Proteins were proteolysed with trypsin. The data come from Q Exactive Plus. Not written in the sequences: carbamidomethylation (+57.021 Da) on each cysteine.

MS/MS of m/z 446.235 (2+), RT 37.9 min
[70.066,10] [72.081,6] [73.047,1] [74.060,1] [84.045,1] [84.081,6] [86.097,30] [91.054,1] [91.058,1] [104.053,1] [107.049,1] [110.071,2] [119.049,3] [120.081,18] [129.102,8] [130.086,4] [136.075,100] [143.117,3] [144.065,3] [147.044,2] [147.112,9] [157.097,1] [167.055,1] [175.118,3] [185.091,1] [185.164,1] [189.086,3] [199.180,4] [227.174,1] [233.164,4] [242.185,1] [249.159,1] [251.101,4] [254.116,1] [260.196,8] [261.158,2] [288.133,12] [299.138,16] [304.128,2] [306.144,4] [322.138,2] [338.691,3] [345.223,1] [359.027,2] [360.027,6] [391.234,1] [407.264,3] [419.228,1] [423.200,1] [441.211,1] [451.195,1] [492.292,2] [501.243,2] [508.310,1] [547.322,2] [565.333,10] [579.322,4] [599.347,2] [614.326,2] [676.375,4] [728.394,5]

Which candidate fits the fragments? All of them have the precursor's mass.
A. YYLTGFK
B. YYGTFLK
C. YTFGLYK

Option B.

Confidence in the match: 99%
Peak annotations:
imm. Y 136.08
imm. L/I 86.10
imm. F 120.08
a2 299.14
GTF-H2O internal 288.13
y5 565.33
y1 147.11
y1-H2O 129.10
y2 260.20
imm. K-NH3 84.08
y6 728.39
GTF internal 306.14
FL-CO internal 233.16
y1-NH3 130.09
y3 407.26
YGT internal 322.14
YGT-H2O internal 304.13
y5-H2O 547.32
FL internal 261.16
y2-H2O 242.19
imm. T 74.06
GTFL internal 419.23
y4 508.31